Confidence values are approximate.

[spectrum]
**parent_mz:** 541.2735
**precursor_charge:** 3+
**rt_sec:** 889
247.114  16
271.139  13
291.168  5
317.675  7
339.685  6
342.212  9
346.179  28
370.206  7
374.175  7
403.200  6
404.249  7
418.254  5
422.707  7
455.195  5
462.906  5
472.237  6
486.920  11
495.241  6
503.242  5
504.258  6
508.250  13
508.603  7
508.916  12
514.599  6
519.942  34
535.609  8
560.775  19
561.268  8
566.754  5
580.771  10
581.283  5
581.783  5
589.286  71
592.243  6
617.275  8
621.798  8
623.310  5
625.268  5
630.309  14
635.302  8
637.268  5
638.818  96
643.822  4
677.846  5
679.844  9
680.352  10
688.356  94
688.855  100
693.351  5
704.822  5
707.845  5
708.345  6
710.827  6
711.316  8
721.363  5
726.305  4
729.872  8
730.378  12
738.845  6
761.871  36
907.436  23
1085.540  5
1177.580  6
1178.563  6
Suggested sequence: VM[Oxidation]VVGNVDNHHLSGK (confidence 0.99)
Chemical formula: C68H112N22O22S; Calculated mass: 1620.8042 Da; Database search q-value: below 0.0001; Neutral mass: 1620.799 Da; Order taken from the database: N6-V7, D8-N9, S13-K15
What each peak is:
m/z 247.114: b2+
m/z 271.139: int VGN
m/z 291.168: y3+
m/z 339.685: y6++
m/z 346.179: b3+
m/z 370.206: int VVGN
m/z 403.200: int M[Oxidation]VVG
m/z 404.249: y4+
m/z 495.241: y9-NH3++
m/z 508.250: y14+++
m/z 519.942: precursor-CH4SO+++
m/z 535.609: precursor-NH3+++
m/z 560.775: y10++
m/z 580.771: y11-NH3++
m/z 589.286: y11++
m/z 630.309: y12-NH3++
m/z 638.818: y12++
m/z 679.844: y13-NH3++
m/z 688.356: y13++
m/z 688.855: y13++ 13C
m/z 729.872: y14-CH4SO++
m/z 730.378: y14-CH4SO++ 13C
m/z 761.871: y14++
m/z 907.436: y8+
m/z 1177.580: y11+

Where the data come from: Organism: Flavobacterium sp. F52. Sample conditions: strain: DSM2064 (UW101); material: whole cells; medium: minimal A medium with xyloglucan. The protease used was trypsin. Instrument | Orbitrap Fusion.